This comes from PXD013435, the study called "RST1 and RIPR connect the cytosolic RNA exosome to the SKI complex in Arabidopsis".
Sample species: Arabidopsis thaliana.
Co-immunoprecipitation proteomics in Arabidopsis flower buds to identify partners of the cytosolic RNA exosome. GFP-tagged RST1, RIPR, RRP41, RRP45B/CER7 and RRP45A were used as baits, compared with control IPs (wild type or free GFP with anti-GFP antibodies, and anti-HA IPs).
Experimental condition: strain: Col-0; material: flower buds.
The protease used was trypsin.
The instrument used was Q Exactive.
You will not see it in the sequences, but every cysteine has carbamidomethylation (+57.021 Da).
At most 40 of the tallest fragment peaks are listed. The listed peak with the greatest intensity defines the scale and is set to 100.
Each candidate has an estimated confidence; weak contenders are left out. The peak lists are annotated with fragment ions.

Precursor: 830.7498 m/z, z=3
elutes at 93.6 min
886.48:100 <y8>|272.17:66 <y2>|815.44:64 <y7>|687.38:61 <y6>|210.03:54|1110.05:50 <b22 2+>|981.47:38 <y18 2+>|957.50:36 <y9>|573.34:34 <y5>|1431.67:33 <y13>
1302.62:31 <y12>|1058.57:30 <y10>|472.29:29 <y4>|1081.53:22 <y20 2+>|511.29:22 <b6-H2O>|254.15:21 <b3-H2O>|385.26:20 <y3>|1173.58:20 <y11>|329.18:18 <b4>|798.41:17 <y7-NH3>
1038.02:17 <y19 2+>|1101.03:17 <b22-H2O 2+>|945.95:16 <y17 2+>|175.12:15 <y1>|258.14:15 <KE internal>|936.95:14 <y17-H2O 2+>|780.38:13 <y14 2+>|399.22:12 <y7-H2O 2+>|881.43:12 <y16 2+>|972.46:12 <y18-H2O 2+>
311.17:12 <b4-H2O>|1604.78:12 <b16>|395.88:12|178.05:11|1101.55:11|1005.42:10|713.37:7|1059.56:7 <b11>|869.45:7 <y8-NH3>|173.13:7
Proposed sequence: ASIGSLAETTKEEDTAAQNTSLPR, almost certain
Modified residues: none
Elemental formula: C102H172N30O42
Monoisotopic mass: 2489.2245 Da
Mass error: +1.2 ppm
Matched intensity: 89%
Bonds covered: 19 of 23
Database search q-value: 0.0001
Order not fixed by the main ion series: A1-G4